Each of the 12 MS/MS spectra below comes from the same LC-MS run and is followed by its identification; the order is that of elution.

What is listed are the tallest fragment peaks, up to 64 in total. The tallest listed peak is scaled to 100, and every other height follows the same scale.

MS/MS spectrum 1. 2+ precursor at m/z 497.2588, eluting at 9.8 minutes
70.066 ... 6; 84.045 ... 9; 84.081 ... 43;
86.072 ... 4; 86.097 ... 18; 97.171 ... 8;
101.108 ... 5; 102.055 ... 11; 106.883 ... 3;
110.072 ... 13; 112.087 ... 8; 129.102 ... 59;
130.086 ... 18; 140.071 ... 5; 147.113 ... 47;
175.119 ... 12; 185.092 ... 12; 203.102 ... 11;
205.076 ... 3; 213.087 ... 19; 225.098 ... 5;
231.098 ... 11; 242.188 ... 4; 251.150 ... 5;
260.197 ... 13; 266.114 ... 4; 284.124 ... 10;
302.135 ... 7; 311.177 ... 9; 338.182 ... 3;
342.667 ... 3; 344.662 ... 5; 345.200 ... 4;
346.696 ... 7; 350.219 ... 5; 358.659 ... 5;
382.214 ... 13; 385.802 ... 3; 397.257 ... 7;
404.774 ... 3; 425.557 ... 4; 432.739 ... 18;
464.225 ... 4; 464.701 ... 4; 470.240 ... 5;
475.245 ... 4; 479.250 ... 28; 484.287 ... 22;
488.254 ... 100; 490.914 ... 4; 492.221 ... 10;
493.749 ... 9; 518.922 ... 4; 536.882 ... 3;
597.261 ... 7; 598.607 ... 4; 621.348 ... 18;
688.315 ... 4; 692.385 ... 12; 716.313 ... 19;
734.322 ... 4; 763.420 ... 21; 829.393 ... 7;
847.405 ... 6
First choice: ETAAHSHLK
Conf.: firm, 99%
Chemical formula: C42H68N14O14 | Calculated monoisotopic mass: 992.5039 Da | Explained intensity: 79%
Fragment assignments: 147.113 is y1, 260.197 is y2, 397.257 is y3, 484.287 is y4, 621.348 is y5, 311.177 is y5²⁺, 692.385 is y6, 346.696 is y6²⁺, 763.420 is y7, 382.214 is y7²⁺, 432.739 is y8²⁺, 231.098 is b2, 302.135 is b3, 597.261 is b6, 734.322 is b7, 847.405 is b8, 129.102 is y1-H2O, 130.086 is y1-NH3, 242.188 is y2-H2O, 338.182 is y6-NH3²⁺, 213.087 is b2-H2O, 284.124 is b3-H2O, 492.221 is b5-H2O, 716.313 is b7-H2O, 358.659 is b7-H2O²⁺, 829.393 is b8-H2O, 102.055 is a1, 203.102 is a2, 488.254 is p-H2O²⁺, 225.098 is HS internal, 251.150 is HL internal, 475.245 is HSHL internal, 84.045 is E-H2O immonium, 84.081 is K-NH3 immonium, 86.097 is L/I immonium, 101.108 is K immonium, 110.072 is H immonium

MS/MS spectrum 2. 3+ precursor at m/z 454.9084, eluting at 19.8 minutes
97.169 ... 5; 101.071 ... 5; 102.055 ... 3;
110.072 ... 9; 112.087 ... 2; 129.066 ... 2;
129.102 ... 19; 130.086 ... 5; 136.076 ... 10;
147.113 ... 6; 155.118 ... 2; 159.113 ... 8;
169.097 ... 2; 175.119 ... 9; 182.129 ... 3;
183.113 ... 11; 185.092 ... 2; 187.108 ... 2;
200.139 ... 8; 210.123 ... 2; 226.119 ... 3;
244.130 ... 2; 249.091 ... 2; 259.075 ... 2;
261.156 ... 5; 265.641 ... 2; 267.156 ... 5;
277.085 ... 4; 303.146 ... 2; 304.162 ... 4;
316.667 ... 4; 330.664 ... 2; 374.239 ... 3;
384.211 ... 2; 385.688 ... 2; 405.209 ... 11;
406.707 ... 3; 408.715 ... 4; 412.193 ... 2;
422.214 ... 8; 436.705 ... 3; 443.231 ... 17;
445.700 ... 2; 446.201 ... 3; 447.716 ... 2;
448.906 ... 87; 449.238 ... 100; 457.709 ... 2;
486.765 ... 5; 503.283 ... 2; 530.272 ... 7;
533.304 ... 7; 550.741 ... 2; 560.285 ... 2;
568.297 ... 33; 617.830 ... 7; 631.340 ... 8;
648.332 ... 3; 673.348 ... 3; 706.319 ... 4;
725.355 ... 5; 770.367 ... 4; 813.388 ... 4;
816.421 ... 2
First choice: QVYRPADKTER
Conf.: firm, 99%
Chemical formula: C58H95N19O19 | Calculated monoisotopic mass: 1361.7052 Da | Explained intensity: 65%
Fragment assignments: 175.119 is y1, 304.162 is y2, 405.209 is y3, 533.304 is y4, 267.156 is y4²⁺, 648.332 is y5, 816.421 is y7, 408.715 is y7²⁺, 486.765 is y8²⁺, 568.297 is y9²⁺, 617.830 is y10²⁺, 210.123 is b2-H2O, 530.272 is b4-NH3, 265.641 is b4-NH3²⁺, 813.388 is b7-NH3, 406.707 is b7-H2O²⁺, 101.071 is a1, 200.139 is a2, 448.906 is p-H2O³⁺, 449.238 is p-NH3³⁺, 169.097 is PA internal, 244.130 is DK internal, 102.055 is E immonium, 112.087 is R-NH3 immonium, 136.076 is Y immonium

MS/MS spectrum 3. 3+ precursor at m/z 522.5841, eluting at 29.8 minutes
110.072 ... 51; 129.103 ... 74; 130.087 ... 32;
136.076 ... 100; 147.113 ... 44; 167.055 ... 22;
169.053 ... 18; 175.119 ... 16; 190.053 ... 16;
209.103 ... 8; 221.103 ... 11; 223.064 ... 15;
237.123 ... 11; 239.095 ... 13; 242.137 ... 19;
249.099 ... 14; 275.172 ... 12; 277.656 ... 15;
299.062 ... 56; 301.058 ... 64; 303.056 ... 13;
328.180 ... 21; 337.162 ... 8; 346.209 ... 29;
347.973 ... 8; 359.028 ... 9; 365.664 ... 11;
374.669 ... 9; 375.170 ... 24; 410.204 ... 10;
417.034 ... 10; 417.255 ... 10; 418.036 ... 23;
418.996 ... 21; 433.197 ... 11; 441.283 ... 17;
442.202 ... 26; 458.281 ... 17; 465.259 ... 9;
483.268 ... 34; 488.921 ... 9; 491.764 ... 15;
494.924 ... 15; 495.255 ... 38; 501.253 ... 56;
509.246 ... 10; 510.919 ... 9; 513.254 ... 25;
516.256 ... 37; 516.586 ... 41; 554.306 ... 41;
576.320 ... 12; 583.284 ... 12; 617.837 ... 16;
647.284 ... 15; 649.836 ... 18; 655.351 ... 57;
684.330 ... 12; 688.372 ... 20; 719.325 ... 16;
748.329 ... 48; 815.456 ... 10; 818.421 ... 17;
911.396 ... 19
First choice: LM[+15.9949]RDDTYTAHAGAK
Conf.: firm, 99%
Chemical formula: C65H104N20O23S | Calculated monoisotopic mass: 1564.7304 Da | Explained intensity: 53%
Fragment assignments: 147.113 is y1, 275.172 is y3, 346.209 is y4, 483.268 is y5, 242.137 is y5²⁺, 554.306 is y6, 277.656 is y6²⁺, 655.351 is y7, 328.180 is y7²⁺, 818.421 is y8, 647.284 is b5, 748.329 is b6, 374.669 is b6²⁺, 911.396 is b7, 129.103 is y1-H2O, 130.087 is y1-NH3, 583.284 is b5-CH4SO, 684.330 is b6-CH4SO, 365.664 is b6-H2O²⁺, 501.253 is p-CH4SO³⁺, 516.586 is p-H2O³⁺, 209.103 is AH internal, 337.162 is AHAG internal, 110.072 is H immonium, 136.076 is Y immonium

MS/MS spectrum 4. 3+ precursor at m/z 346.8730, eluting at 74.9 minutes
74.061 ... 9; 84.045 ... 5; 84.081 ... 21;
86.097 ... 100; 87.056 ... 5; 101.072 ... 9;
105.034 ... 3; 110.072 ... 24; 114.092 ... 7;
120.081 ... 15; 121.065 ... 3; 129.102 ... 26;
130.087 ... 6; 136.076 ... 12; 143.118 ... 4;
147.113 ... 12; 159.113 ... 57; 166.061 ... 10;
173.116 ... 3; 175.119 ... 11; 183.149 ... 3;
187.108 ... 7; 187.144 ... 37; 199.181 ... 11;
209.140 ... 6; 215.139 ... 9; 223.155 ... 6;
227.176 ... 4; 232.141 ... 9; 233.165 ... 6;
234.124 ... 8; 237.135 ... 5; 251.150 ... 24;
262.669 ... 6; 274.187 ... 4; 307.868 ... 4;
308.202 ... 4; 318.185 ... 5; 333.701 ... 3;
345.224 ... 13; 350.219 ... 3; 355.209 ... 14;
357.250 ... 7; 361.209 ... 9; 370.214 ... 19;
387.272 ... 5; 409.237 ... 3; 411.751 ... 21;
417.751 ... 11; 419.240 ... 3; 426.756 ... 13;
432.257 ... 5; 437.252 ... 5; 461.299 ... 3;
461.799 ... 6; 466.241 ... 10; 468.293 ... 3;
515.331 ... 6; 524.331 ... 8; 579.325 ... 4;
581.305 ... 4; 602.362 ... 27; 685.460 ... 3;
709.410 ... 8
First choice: SVLHSGIIGR
Conf.: firm, 99%
Chemical formula: C45H79N15O13 | Calculated monoisotopic mass: 1037.5982 Da | Explained intensity: 52%
Fragment assignments: 175.119 is y1, 232.141 is y2, 345.224 is y3, 173.116 is y3²⁺, 515.331 is y5, 602.362 is y6, 370.214 is y7²⁺, 426.756 is y8²⁺, 187.108 is b2, 437.252 is b4, 581.305 is b6, 361.209 is y7-H2O²⁺, 417.751 is y8-H2O²⁺, 419.240 is b4-H2O, 159.113 is a2, 199.181 is II-CO internal, 223.155 is LH-CO internal, 227.176 is II internal, 251.150 is LH internal, 350.219 is VLH internal, 86.097 is L/I immonium, 110.072 is H immonium

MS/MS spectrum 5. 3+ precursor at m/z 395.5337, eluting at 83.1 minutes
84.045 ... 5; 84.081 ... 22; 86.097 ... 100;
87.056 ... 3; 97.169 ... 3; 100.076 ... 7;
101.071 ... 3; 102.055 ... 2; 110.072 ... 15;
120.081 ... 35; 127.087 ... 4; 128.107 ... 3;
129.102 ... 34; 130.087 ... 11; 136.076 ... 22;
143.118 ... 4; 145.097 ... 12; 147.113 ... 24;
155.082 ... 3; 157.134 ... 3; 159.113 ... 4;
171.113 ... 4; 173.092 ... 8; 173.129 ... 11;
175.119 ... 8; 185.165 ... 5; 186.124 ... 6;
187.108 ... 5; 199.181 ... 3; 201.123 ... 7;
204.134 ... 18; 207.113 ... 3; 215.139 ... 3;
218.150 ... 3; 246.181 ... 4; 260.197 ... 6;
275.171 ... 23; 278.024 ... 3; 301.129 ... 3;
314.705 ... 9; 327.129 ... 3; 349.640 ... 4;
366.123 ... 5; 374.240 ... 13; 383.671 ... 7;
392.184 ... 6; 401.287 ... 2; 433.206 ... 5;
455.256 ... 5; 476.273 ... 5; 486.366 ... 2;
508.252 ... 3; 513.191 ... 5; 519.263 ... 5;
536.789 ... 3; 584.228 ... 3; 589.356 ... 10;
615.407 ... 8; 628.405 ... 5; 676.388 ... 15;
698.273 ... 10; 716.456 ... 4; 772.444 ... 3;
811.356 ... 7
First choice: FC[+125.0477]HANIVAGK
Conf.: firm, 99%
Chemical formula: C53H81N15O14S | Calculated monoisotopic mass: 1183.5808 Da | Explained intensity: 60%
Fragment assignments: 147.113 is y1, 204.134 is y2, 275.171 is y3, 374.240 is y4, 519.263 is y9²⁺, 513.191 is b3, 584.228 is b4, 698.273 is b5, 349.640 is b5²⁺, 811.356 is b6, 129.102 is y1-H2O, 130.087 is y1-NH3, 186.124 is y2-H2O, 187.108 is y2-NH3, 143.118 is VA-CO internal, 171.113 is VA internal, 366.123 is C[+125.0477]H internal, 84.081 is K-NH3 immonium, 86.097 is L/I immonium, 87.056 is N immonium, 110.072 is H immonium, 120.081 is F immonium

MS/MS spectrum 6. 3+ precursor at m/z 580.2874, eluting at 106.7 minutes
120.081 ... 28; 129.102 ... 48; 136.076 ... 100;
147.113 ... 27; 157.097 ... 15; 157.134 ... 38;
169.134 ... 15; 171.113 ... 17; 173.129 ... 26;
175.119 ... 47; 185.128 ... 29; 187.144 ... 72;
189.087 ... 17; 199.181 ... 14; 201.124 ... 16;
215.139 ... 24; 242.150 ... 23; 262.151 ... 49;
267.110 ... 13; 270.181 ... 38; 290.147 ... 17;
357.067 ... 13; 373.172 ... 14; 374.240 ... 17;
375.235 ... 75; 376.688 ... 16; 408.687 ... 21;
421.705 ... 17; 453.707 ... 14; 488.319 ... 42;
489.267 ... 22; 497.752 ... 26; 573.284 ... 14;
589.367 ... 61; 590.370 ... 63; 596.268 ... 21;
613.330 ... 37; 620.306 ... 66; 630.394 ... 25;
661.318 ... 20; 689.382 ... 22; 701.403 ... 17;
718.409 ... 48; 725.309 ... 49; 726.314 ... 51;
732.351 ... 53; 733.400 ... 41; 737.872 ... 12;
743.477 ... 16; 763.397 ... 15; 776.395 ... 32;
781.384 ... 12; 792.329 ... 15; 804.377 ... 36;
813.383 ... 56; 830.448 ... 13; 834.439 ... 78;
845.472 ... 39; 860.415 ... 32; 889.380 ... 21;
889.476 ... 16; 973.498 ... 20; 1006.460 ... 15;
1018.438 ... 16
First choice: LSNRDM[+15.9949]TATLMDNLK
Conf.: firm, 99%
Chemical formula: C70H123N21O26S2 | Calculated monoisotopic mass: 1737.8390 Da | Explained intensity: 22%
Fragment assignments: 147.113 is y1, 374.240 is y3, 489.267 is y4, 620.306 is y5, 834.439 is y7, 813.383 is y14²⁺, 201.124 is b2, 1006.460 is b9, 129.102 is y1-H2O, 781.384 is y14-CH4SO²⁺, 804.377 is y14-H2O²⁺, 408.687 is b7-H2O²⁺, 173.129 is a2

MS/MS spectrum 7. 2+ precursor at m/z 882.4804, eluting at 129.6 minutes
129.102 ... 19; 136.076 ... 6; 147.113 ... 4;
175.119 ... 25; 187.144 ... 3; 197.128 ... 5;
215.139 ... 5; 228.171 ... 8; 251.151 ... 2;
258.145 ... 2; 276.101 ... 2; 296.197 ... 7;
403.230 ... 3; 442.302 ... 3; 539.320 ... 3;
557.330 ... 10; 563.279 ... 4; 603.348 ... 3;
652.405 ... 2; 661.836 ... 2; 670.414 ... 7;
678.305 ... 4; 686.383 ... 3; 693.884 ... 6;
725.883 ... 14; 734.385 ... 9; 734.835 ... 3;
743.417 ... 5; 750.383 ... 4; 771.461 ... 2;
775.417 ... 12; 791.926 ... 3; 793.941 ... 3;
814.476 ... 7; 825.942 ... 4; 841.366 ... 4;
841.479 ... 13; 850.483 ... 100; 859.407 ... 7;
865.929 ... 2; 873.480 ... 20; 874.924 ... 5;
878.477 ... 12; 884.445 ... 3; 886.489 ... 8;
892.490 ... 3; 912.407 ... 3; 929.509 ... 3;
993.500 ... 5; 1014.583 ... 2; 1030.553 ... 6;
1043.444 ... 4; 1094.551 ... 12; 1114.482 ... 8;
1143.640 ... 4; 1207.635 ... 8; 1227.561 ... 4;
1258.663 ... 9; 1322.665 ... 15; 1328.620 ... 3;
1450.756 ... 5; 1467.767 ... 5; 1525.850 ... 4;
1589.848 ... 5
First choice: LTVKDITDKM[+15.9949]SLLDR
Conf.: firm, 99%
Chemical formula: C75H134N20O26S | Calculated monoisotopic mass: 1762.9499 Da | Explained intensity: 75%
Fragment assignments: 175.119 is y1, 403.230 is y3, 603.348 is y5, 750.383 is y6, 878.477 is y7, 993.500 is y8, 1094.551 is y9, 1207.635 is y10, 1322.665 is y11, 661.836 is y11²⁺, 1450.756 is y12, 725.883 is y12²⁺, 775.417 is y13²⁺, 825.942 is y14²⁺, 215.139 is b2, 442.302 is b4, 557.330 is b5, 670.414 is b6, 771.461 is b7, 886.489 is b8, 1014.583 is b9, 1589.848 is b14, 686.383 is y6-CH4SO, 814.476 is y7-CH4SO, 929.509 is y8-CH4SO, 1030.553 is y9-CH4SO, 1143.640 is y10-CH4SO, 1258.663 is y11-CH4SO, 693.884 is y12-CH4SO²⁺, 743.417 is y13-CH4SO²⁺, 793.941 is y14-CH4SO²⁺, 197.128 is b2-H2O, 296.197 is b3-H2O, 539.320 is b5-H2O, 652.405 is b6-H2O, 1525.850 is b14-CH4SO, 187.144 is a2, 850.483 is p-CH4SO²⁺, 873.480 is p-H2O²⁺, 228.171 is VK internal

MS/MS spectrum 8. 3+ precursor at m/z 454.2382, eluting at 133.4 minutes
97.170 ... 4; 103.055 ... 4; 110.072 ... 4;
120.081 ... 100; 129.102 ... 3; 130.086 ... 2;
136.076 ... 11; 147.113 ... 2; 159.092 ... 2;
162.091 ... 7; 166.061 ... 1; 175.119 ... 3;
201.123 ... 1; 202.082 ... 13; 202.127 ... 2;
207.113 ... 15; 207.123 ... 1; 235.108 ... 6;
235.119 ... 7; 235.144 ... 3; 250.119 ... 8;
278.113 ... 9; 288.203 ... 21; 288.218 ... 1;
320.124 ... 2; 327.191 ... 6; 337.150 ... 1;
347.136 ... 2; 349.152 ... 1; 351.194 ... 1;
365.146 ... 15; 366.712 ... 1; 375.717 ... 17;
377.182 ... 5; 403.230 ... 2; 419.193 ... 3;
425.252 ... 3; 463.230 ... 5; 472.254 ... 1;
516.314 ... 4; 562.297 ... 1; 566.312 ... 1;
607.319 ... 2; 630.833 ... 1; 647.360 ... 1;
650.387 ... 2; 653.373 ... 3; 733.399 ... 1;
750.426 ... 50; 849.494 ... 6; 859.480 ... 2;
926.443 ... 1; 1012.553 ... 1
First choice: FSNYVPHLDLR
Conf.: firm, 99%
Chemical formula: C63H93N17O17 | Calculated monoisotopic mass: 1359.6935 Da | Explained intensity: 86%
Fragment assignments: 175.119 is y1, 288.203 is y2, 403.230 is y3, 516.314 is y4, 653.373 is y5, 327.191 is y5²⁺, 750.426 is y6, 375.717 is y6²⁺, 849.494 is y7, 425.252 is y7²⁺, 1012.553 is y8, 607.319 is y10²⁺, 235.108 is b2, 349.152 is b3, 733.399 is y6-NH3, 366.712 is y6-H2O²⁺, 207.113 is a2, 202.082 is SN internal, 207.123 is PH-CO internal, 235.119 is PH internal, 250.119 is NY-CO internal, 278.113 is NY internal, 347.136 is SNY-H2O internal, 365.146 is SNY internal, 377.182 is NYV internal, 463.230 is PHLD internal, 110.072 is H immonium, 120.081 is F immonium, 136.076 is Y immonium

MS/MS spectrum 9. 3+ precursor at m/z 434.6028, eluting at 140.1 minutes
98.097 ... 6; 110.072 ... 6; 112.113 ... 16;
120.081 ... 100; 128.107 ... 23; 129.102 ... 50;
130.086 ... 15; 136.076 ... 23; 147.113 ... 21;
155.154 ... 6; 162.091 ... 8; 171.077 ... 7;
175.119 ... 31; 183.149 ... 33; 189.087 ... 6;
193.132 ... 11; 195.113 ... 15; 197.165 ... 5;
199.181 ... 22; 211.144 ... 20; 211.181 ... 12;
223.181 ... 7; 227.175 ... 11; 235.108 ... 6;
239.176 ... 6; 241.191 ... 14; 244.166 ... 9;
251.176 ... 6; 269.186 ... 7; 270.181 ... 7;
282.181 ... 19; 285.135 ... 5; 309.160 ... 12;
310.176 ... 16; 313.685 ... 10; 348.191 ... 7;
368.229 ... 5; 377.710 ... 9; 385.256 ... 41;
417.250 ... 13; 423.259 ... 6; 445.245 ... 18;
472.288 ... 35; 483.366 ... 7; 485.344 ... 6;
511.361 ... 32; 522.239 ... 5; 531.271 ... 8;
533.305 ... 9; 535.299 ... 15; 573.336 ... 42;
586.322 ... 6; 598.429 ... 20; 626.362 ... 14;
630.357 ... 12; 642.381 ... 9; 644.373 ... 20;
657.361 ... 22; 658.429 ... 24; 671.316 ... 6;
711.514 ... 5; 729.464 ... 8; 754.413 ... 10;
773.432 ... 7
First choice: KLVGLFATSPLR
Conf.: firm, 99%
Chemical formula: C61H104N16O15 | Calculated monoisotopic mass: 1300.7867 Da | Explained intensity: 41%
Fragment assignments: 175.119 is y1, 385.256 is y3, 193.132 is y3²⁺, 472.288 is y4, 573.336 is y5, 644.373 is y6, 511.361 is b5, 658.429 is b6, 729.464 is b7, 368.229 is y3-NH3, 626.362 is y6-H2O, 313.685 is y6-H2O²⁺, 773.432 is y7-H2O, 483.366 is a5, 270.181 is LVG internal, 417.250 is VGLF internal, 120.081 is F immonium

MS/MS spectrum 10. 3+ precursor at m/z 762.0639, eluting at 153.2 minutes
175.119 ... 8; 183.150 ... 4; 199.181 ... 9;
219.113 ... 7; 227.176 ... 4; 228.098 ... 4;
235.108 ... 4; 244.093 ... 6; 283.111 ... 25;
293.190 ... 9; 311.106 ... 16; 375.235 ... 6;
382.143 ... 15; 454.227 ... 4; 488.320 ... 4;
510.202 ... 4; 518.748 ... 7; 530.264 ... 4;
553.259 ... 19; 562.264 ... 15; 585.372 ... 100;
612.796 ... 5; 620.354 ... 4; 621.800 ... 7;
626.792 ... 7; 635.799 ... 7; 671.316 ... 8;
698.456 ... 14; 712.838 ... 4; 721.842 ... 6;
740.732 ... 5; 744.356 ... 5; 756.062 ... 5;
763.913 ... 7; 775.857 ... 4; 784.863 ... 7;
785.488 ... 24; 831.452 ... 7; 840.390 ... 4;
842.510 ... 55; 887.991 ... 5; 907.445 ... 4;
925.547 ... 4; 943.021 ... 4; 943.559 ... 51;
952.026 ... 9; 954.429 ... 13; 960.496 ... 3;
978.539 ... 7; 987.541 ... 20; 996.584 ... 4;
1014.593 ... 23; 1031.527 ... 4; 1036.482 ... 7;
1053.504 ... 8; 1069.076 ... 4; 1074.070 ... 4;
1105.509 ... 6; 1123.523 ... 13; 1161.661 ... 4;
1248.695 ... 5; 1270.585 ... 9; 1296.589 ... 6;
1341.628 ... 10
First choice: M[+15.9949]YAQLRQESFATGSLPITVR
Conf.: firm, 99%
Chemical formula: C100H162N28O31S | Calculated monoisotopic mass: 2283.1682 Da | Explained intensity: 85%
Fragment assignments: 175.119 is y1, 375.235 is y3, 488.320 is y4, 585.372 is y5, 293.190 is y5²⁺, 698.456 is y6, 785.488 is y7, 842.510 is y8, 943.559 is y9, 1014.593 is y10, 1161.661 is y11, 1248.695 is y12, 831.452 is y15²⁺, 887.991 is y16²⁺, 952.026 is y17²⁺, 987.541 is y18²⁺, 1069.076 is y19²⁺, 311.106 is b2, 382.143 is b3, 510.202 is b4, 907.445 is b7, 454.227 is b7²⁺, 1036.482 is b8, 518.748 is b8²⁺, 1123.523 is b9, 562.264 is b9²⁺, 1270.585 is b10, 635.799 is b10²⁺, 1341.628 is b11, 671.316 is b11²⁺, 721.842 is b12²⁺, 925.547 is y9-H2O, 996.584 is y10-H2O, 943.021 is y17-H2O²⁺, 978.539 is y18-H2O²⁺, 1105.509 is b9-H2O, 553.259 is b9-H2O²⁺, 626.792 is b10-H2O²⁺, 712.838 is b12-H2O²⁺, 784.863 is b14-H2O²⁺, 283.111 is a2, 740.732 is p-CH4SO³⁺, 756.062 is p-H2O³⁺, 219.113 is FA internal, 235.108 is YA internal

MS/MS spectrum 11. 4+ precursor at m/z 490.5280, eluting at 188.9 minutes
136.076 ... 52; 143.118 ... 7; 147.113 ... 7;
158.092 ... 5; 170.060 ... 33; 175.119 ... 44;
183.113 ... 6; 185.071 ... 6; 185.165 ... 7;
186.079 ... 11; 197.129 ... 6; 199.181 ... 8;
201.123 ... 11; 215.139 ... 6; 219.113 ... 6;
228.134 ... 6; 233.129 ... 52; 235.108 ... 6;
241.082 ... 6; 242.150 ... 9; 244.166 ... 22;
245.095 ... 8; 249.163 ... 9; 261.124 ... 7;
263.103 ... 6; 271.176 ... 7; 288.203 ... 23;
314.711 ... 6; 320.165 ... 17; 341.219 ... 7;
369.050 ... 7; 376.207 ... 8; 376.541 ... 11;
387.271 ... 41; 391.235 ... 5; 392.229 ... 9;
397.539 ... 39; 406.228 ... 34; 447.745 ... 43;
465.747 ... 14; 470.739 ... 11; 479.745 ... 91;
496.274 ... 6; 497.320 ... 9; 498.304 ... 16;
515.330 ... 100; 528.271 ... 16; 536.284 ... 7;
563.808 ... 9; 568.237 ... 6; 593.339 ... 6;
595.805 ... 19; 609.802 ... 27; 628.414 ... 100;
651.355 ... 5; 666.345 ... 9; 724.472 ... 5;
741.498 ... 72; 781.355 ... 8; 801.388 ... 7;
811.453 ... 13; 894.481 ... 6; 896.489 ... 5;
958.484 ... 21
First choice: HKIVDFAM[+15.9949]PYLIQVLR
Conf.: firm, 99%
Chemical formula: C92H147N23O22S | Calculated monoisotopic mass: 1958.0812 Da | Explained intensity: 70%
Fragment assignments: 175.119 is y1, 288.203 is y2, 387.271 is y3, 515.330 is y4, 628.414 is y5, 314.711 is y5²⁺, 741.498 is y6, 593.339 is b5, 811.453 is b7, 406.228 is b7²⁺, 958.484 is b8, 479.745 is b8²⁺, 320.165 is b8³⁺, 528.271 is b9²⁺, 609.802 is b10²⁺, 666.345 is b11²⁺, 158.092 is y1-NH3, 271.176 is y2-NH3, 497.320 is y4-H2O, 498.304 is y4-NH3, 724.472 is y6-NH3, 894.481 is b8-CH4SO, 470.739 is b8-H2O²⁺, 219.113 is FA internal, 228.134 is QV internal, 233.129 is PY-CO internal, 235.108 is DF-CO internal, 242.150 is IQ internal, 245.095 is M[+15.9949]P internal, 261.124 is PY internal, 263.103 is DF internal, 341.219 is IQV internal, 136.076 is Y immonium

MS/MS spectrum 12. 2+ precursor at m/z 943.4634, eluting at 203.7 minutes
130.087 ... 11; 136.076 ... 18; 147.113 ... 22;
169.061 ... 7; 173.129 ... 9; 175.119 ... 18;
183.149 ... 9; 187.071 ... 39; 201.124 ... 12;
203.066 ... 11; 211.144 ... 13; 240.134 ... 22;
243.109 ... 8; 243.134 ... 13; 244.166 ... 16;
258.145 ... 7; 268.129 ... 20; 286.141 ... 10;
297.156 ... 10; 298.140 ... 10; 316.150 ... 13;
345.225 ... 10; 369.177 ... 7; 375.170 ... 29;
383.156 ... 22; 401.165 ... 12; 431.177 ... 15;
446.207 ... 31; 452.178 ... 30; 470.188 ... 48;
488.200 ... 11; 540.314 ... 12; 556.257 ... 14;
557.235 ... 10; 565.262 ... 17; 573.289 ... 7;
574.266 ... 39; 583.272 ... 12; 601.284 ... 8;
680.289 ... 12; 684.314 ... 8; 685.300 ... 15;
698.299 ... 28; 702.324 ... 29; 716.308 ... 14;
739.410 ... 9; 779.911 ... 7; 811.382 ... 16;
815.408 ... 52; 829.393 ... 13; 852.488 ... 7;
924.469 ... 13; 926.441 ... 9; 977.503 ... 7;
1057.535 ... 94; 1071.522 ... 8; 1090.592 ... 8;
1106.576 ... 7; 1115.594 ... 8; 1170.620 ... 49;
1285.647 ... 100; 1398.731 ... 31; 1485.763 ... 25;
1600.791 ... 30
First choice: EGVDSLDLLELQQAC[+125.0477]K
Conf.: firm, 99%
Chemical formula: C80H132N20O30S | Calculated monoisotopic mass: 1884.9139 Da | Explained intensity: 79%
Fragment assignments: 147.113 is y1, 375.170 is y2, 446.207 is y3, 574.266 is y4, 702.324 is y5, 815.408 is y6, 1057.535 is y8, 1170.620 is y9, 1285.647 is y10, 1398.731 is y11, 1485.763 is y12, 1600.791 is y13, 187.071 is b2, 286.141 is b3, 401.165 is b4, 488.200 is b5, 601.284 is b6, 716.308 is b7, 829.393 is b8, 1071.522 is b10, 130.087 is y1-NH3, 556.257 is y4-H2O, 557.235 is y4-NH3, 685.300 is y5-NH3, 926.441 is y7-H2O, 169.061 is b2-H2O, 268.129 is b3-H2O, 383.156 is b4-H2O, 470.188 is b5-H2O, 583.272 is b6-H2O, 698.299 is b7-H2O, 811.382 is b8-H2O, 924.469 is b9-H2O, 258.145 is a3, 573.289 is a6, 173.129 is SL-CO internal, 201.124 is SL internal, 203.066 is DS internal, 243.134 is LE internal, 298.140 is DSL-H2O internal, 316.150 is DSL internal, 431.177 is DSLD internal

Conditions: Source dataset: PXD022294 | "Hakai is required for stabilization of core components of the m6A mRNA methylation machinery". The origin of the sample is Drosophila melanogaster. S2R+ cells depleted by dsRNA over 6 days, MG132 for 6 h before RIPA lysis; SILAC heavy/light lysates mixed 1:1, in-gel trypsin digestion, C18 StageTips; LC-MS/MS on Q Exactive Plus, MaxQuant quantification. The sample: strain: S2R+; material: cells; genotype: control knockdown (lacZ dsRNA). Cleaved with trypsin. Fragment spectra were generated by HCD and measured on Q Exactive Plus.